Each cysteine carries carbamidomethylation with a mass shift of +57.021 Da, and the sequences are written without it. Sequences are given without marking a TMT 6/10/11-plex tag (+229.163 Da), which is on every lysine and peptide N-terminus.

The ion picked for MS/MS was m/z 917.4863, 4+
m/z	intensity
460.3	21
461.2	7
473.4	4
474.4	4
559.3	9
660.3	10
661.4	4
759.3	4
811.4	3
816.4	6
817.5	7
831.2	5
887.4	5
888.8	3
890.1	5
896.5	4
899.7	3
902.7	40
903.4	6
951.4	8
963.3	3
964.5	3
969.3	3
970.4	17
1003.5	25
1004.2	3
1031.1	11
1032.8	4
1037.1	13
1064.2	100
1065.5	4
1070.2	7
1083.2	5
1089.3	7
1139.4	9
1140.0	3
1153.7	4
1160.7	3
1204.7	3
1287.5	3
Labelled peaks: 902.7 -> b(13)++ | 460.3 -> y(4) | 660.3 -> y(6) | 559.3 -> y(5) | 461.2 -> y(4) 13C | 1089.3 -> b(16)++ | 816.4 -> y(8) | 887.4 -> y(9) | 1153.7 -> b(17)++ | 661.4 -> y(6) 13C | 759.3 -> y(7)
Possible peptides:
* TGGQALSTLECVKPYLEGSGCIAGVTVPSTR	90%
Molecular formula: C152[13C]8H266N40[15N]2O51S2; Calculated monoisotopic mass: 3665.9163 Da; Explained intensity: 30%; Backbone bonds with an ion: 9 of 30; Organism: Homo sapiens; Order not shown by the fragments: T1-K13, P14-L16, G18-I22, P28-R31

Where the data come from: Organism(s): Homo sapiens. Conditions of this sample: fraction: 18. Digest: trypsin. Data were collected with CID fragmentation on Orbitrap Fusion Lumos. Fragment m/z values are accurate only to about 0.5.